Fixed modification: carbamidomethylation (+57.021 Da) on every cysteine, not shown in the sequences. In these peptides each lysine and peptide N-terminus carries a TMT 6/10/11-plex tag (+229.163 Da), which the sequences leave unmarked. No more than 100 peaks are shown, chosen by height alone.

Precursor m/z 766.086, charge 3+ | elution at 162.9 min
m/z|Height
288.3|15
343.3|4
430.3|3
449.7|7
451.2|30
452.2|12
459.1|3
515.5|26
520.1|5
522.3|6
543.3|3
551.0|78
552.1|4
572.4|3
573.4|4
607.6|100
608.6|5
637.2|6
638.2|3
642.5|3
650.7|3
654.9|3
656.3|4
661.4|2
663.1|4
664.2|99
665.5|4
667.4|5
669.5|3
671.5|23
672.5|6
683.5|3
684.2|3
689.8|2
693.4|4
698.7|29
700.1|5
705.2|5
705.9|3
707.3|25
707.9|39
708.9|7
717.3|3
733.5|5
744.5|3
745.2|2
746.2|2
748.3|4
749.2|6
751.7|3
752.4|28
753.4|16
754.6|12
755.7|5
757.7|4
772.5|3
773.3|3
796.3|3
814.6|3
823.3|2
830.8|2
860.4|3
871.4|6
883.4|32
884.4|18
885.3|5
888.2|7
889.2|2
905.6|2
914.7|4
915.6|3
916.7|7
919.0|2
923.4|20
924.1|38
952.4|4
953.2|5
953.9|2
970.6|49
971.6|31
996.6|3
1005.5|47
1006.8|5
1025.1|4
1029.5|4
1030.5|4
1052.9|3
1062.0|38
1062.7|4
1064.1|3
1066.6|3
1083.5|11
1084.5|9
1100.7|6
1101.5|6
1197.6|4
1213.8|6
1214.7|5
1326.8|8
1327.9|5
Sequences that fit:
- ITGAVTSGLALLSMDDAYIR: 0.99
Formula: C98[13C]4H171N24[15N]O32S; Monoisotopic mass: 2295.2347 Da; Cleavages seen: 14 of 19; From protein: Vacuolar protein sorting-associated protein 13a (PAPYR_9288, A0ABQ8UEC9); Position in protein: 2163-2182; Observed mass: 2295.236 Da
Assigned peaks: y2 = 288.3 | y3 = 451.2 | y4 = 522.3 | y6 = 752.4 | y7 = 883.4 | y8 = 970.6 | y9 = 1083.5 | b1 = 343.3 | b4 = 572.4 | b5 = 671.5 | b6 = 772.5 | b9 = 1029.5 | b9 2+ = 515.5 | b10 = 1100.7 | b10 2+ = 551.0 | b11 = 1213.8 | b11 2+ = 607.6 | b12 = 1326.8 | b12 2+ = 664.2 | b13 2+ = 707.9 | b17 2+ = 923.4 | b18 2+ = 1005.5 | b19 2+ = 1062.0 | y8-H2O = 952.4 | b13-H2O 2+ = 698.7 | y3 iso1 = 452.2 | b5 iso1 = 672.5 | y6 iso1 = 753.4 | y7 iso1 = 884.4 | y8 iso1 = 971.6 | y9 iso1 = 1084.5 | b11 iso1 = 1214.7 | b12 iso1 = 1327.9

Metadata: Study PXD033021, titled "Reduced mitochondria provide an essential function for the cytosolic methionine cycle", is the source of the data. Sample from Paratrimastix pyriformis. Conditions of this sample: material: cells; tmt channels: differential centrifugation subcellular fractions (LOPIT). Protein cleavage by trypsin. Mass spectrometer: Orbitrap Fusion. Fragmentation method: CID. The fragment scans are low resolution (about ±0.5 m/z).